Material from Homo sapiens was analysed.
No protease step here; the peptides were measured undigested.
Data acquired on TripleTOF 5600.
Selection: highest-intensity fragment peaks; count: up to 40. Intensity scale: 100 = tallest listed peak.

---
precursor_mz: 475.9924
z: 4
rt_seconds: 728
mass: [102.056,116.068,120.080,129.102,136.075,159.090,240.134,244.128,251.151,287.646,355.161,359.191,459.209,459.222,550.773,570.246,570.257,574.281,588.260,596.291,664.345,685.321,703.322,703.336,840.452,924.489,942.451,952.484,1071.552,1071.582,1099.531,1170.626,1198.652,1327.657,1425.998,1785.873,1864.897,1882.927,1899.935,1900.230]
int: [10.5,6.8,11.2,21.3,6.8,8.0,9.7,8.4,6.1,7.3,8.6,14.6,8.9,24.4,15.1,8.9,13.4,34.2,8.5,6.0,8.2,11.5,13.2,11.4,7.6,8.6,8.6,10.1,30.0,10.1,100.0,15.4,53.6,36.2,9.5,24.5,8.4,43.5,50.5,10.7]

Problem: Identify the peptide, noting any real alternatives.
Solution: SKHLHYWFVESQKDP
Conf.: 99%

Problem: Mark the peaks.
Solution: 102.056: immonium E | 116.068: y1 | 120.080: immonium F | 136.075: immonium Y | 159.090: immonium W | 244.128: y4²⁺ | 251.151: int HL | 287.646: y5²⁺ | 359.191: y3 | 459.222: int SQKD | 574.281: y5 | 596.291: int YWFV | 664.345: b10²⁺ | 685.321: y6-H2O | 703.322: y6 | 924.489: a7 | 952.484: b7 | 1071.552: a8 | 1099.531: b8 | 1327.657: b10 | 1785.873: b14

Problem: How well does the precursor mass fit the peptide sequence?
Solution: The error is +7.2 ppm relative to the theoretical m/z of 475.9890.

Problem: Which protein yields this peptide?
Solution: Lysosomal protective protein (CTSA, P10619), residues 59 to 73.